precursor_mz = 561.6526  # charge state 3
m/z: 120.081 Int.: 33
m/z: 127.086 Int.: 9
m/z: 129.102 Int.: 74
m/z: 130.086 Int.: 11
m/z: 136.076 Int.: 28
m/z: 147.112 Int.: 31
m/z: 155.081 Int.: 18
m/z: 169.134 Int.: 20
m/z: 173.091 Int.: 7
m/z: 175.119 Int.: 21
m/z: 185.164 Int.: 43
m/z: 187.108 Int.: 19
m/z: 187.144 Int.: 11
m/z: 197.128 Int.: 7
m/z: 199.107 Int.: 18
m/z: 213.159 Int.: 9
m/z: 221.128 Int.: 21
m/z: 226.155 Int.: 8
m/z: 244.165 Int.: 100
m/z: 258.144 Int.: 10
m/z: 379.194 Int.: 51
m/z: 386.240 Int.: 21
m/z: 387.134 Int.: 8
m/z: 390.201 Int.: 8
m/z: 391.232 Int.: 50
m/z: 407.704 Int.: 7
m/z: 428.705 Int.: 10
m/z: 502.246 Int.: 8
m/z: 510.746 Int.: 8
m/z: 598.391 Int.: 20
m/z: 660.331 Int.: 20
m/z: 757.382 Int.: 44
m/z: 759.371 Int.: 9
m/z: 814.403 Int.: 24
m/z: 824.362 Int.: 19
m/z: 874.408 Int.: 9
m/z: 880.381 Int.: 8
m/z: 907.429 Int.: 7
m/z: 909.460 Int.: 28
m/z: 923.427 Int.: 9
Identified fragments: 147.112 y1 +K, 390.201 y3 +NE, 660.331 y6 +GNV, 757.382 y7 +P, 379.194 y7^2, 814.403 y8 +G, 407.704 y8^2, 213.159 b2 +VL, 598.391 b6, 129.102 y1-H2O, 130.086 y1-NH3, 258.144 y2-H2O, 185.164 a2, 386.240 internal-KGTV
Peptide call: VLKGTVVATGPGNVNEK, 0.90
PTMs: none
Chemical formula: C73H127N21O24
Precursor mass error: -0.2 ppm
Explained intensity: 43%
Cleavages seen: 7 of 16
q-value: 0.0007
Protein: 10 kDa heat shock protein, mitochondrial (TRIADDRAFT_37293, B3RR12)
Position in protein: 39-55
Order not fixed by the main ion series: V1-L2, K3-V6, V7-T9, G12-V14, N15-E16

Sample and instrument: The sample is from Trichoplax sp. H2. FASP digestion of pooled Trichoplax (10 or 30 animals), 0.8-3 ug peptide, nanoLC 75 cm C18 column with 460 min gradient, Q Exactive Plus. Sample conditions: material: whole animals. The peptides come from proteins digested with trypsin. The method of fragmentation was HCD.